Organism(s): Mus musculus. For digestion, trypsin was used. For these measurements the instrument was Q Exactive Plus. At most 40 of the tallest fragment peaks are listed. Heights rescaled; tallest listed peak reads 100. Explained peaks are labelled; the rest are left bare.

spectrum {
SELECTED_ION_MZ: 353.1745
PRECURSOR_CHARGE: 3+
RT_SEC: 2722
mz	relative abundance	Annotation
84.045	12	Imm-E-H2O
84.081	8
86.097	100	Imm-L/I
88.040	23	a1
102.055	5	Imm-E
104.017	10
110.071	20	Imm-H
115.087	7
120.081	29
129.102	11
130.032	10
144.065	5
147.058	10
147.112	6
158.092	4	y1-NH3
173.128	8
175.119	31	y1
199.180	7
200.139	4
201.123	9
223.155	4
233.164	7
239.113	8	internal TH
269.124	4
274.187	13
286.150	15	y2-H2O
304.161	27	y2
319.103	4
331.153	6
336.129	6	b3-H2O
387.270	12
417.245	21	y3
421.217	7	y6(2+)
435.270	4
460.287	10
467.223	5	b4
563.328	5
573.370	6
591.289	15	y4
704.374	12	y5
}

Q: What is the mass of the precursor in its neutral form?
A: Result 1056.502 Da; calc: (m/z − 1.00728) × 3.

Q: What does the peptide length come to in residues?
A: 8 amino acid residues.

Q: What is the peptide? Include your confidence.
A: DTHIC(+71.04)LER [strong, 90%]

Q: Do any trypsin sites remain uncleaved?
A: The peptide contains none.

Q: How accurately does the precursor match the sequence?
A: theoretical_mz=353.1747; error=-0.5 ppm.

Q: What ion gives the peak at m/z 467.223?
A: The m/z 467.223 peak is b4, meaning the first 4 residues (DTHI), charge 1+.